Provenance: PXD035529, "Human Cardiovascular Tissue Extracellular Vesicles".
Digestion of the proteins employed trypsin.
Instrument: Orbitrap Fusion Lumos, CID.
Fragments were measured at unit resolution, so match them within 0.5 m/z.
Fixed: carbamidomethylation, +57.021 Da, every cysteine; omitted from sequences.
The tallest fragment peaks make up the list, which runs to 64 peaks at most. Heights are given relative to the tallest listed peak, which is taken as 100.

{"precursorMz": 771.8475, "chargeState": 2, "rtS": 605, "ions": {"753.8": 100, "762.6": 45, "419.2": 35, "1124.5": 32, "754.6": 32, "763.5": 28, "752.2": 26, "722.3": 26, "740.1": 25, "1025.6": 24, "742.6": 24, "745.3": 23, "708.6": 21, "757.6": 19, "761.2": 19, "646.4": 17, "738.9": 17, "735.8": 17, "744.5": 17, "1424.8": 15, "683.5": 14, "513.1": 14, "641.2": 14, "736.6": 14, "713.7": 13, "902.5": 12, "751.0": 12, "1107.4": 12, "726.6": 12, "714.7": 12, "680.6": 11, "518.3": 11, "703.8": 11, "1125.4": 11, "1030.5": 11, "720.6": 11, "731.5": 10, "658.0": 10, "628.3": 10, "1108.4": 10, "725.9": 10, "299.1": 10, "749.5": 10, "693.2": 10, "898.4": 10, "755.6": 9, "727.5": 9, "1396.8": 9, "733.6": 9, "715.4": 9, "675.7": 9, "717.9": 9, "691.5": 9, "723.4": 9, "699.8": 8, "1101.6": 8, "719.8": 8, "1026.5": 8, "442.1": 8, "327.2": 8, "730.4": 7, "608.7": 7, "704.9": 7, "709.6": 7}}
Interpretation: M[+31.9898]YDAQQQQVGTNK, probable
Modifications: dioxidation on M1 | Molecular formula: C62H99N19O25S | Theoretical neutral mass: 1541.6780 Da | Precursor error: +1.6 ppm | Explained intensity: 30% | Source protein: Prolow-density lipoprotein receptor-related protein 1 (LRP1, Q07954) | Species: Homo sapiens | Order not fixed by the main ion series: M1-Y2, G10-K13
Identified fragments: 299.1 (a2) | 327.2 (b2) | 419.2 (y4) | 442.1 (b3) | 513.1 (b4) | 518.3 (y5) | 608.7 (y11²⁺) | 628.3 (y6-H2O) | 641.2 (b5) | 646.4 (y6) | 752.2 (b6-NH3) | 762.6 (precursor-H2O²⁺) | 902.5 (y8) | 1030.5 (y9) | 1101.6 (y10) | 1107.4 (b9-NH3) | 1108.4 (b9-NH3 isotope) | 1124.5 (b9) | 1125.4 (b9 isotope)